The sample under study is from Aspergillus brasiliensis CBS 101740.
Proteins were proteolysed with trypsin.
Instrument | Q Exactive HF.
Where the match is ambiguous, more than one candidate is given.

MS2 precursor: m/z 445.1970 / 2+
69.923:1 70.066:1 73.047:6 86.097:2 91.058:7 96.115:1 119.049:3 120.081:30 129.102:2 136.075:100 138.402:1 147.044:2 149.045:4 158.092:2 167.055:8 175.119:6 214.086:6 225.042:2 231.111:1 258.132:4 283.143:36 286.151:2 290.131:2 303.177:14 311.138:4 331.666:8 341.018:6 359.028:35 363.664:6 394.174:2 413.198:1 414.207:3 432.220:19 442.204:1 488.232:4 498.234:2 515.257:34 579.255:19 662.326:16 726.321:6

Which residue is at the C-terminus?
Arginine [R].

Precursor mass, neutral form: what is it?
Taking the proton mass 1.00728 off the m/z and then multiplying by 2 gives 888.379 Da.

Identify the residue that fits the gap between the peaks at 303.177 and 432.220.
The residue mass of glutamate (E) is 129.043, which matches the gap of 129.043.

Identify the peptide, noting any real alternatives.
YFM[+15.9949]EGAR
Match confidence: confident, 99%

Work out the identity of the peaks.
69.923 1 ?
70.066 1 ?
73.047 6 ?
86.097 2 ?
91.058 7 ?
96.115 1 ?
119.049 3 ?
120.081 30 imm F
129.102 2 ?
136.075 100 imm Y
138.402 1 ?
147.044 2 ?
149.045 4 ?
158.092 2 y1-17
167.055 8 ?
175.119 6 y1
214.086 6 ?
225.042 2 ?
231.111 1 ?
258.132 4 y5-64(2+)
283.143 36 a2
286.151 2 y3-17
290.131 2 y5(2+)
303.177 14 y3
311.138 4 b2
331.666 8 y6-64(2+)
341.018 6 ?
359.028 35 ?
363.664 6 y6(2+)
394.174 2 b3-64
413.198 1 p-64(2+)
414.207 3 y4-18
432.220 19 y4
442.204 1 ?
488.232 4 ?
498.234 2 ?
515.257 34 y5-64
579.255 19 y5
662.326 16 y6-64
726.321 6 y6

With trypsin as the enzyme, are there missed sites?
None present.

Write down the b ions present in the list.
b2.